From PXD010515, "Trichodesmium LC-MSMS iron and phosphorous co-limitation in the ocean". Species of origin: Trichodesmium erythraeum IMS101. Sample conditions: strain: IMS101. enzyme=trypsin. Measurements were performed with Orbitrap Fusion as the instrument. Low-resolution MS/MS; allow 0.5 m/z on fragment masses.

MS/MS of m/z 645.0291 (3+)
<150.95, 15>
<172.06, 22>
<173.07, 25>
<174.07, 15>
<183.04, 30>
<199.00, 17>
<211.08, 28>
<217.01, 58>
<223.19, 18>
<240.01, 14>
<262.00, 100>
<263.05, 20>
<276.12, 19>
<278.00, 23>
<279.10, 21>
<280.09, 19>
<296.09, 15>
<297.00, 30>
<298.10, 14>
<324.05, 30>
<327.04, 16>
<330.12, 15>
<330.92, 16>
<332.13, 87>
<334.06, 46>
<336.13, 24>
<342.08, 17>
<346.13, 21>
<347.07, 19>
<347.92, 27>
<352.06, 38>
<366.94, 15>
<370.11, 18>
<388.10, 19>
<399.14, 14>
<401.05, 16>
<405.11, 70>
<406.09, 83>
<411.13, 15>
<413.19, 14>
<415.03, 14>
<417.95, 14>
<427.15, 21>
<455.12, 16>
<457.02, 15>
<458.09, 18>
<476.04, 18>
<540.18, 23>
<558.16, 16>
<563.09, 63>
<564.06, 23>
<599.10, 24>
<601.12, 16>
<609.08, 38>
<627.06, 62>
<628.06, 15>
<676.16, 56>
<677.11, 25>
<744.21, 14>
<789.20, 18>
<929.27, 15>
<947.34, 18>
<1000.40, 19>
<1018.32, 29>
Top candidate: MLPIIFSLAGTILSEAEK (high, 99%)
Modifications: none; Mass error: +0.7 ppm; Intensity explained: 24%; Protein: beta-N-acetylhexosaminidase (Tery_3725, Q10Y93); Location: 1-18; Taxon: Trichodesmium erythraeum; Measured neutral mass: 1932.065 Da; Order not shown by the fragments: M1-P3, I5-L8, G10-T11, E15-A16, E17-K18
Annotation:
- 217.01: a2
- 276.12: y2
- 324.05: b3-18
- 342.08: b3
- 455.12: b4
- 458.09: y4-18 or b8^2+
- 476.04: y4
- 563.09: y5
- 564.06: y5 isotope
- 676.16: y6
- 677.11: y6 isotope
- 789.20: y7
- 947.34: y9
- 1018.32: y10